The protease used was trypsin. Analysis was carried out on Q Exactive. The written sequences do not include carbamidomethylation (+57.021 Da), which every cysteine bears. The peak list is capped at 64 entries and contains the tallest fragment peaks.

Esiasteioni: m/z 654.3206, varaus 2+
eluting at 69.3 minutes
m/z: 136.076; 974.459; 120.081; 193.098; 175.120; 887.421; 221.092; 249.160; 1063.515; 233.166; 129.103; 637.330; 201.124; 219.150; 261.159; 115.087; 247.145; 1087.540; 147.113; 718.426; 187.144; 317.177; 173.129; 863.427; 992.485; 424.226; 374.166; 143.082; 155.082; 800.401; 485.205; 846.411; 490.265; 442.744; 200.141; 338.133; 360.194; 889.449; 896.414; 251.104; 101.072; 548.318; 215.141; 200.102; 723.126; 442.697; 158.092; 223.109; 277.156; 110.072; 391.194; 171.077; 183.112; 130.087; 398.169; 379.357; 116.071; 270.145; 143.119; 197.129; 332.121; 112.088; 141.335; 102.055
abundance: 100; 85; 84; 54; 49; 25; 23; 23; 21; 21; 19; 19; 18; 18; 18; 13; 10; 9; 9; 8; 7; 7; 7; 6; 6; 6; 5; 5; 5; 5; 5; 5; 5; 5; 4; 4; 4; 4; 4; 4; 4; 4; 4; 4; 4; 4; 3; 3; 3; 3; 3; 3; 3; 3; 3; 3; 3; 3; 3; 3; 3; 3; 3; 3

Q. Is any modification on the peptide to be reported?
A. No, none to report.

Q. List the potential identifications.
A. GYISSYFVTDR 0.99

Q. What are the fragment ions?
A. 136.076 imm. Y, 974.459 y8, 120.081 imm. F, 193.098 a2, 175.120 y1, 887.421 y7, 221.092 b2, 249.160 internal-YI-CO, 637.330 y5, 201.124 internal-IS, 219.150 internal-FV-CO, 247.145 internal-FV, 1087.540 y9, 173.129 internal-IS-CO, 374.166 y3-NH3, 800.401 y6, 485.205 internal-SSYF, 490.265 y4, 338.133 internal-SSY, 251.104 internal-SY, 158.092 y1-NH3, 223.109 internal-SY-CO, 277.156 internal-YI, 391.194 y3, 183.112 internal-IS-H2O, 398.169 internal-SYF, 112.088 imm. R-NH3

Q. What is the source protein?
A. Chaperonin GroEL (groL, A0A0B7GQ81, Treponema phagedenis), residues 197 to 207 (not unique: other genes encoding it, 4).